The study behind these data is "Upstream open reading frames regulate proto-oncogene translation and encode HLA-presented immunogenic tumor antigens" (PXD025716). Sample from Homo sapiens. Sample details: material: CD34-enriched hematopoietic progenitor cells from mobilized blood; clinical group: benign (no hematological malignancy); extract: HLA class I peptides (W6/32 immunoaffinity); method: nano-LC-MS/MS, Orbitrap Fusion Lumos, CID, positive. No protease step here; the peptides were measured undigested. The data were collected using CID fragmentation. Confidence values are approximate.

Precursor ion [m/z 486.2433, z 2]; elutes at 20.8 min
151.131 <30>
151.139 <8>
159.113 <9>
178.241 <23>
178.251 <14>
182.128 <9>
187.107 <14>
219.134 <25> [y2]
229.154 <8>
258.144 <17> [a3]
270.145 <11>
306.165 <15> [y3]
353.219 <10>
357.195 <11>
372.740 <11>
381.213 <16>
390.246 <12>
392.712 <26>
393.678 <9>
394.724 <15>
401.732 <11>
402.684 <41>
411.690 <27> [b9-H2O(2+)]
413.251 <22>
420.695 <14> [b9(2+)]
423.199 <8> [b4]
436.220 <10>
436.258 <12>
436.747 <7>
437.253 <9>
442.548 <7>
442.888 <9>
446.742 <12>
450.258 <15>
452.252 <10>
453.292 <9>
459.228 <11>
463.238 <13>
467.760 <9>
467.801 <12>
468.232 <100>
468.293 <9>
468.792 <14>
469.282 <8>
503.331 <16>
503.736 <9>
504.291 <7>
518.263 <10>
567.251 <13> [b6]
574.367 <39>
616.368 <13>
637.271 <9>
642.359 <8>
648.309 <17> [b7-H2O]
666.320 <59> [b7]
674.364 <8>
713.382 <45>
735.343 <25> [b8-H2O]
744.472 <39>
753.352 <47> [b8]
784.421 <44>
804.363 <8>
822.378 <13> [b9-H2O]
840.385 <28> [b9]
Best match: TPSHGSVSSL (prob. 0.99)
Mods: none; Molecular formula: C40H66N12O16; Calculated monoisotopic mass: 970.4720 Da; Backbone bonds with an ion: 5 of 9; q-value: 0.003; Source protein: Epidermal growth factor receptor substrate 15-like 1 (EPS15L1, Q9UBC2); Precursor neutral mass: 970.472 Da; Order taken from the database: T1-H4, G5-S6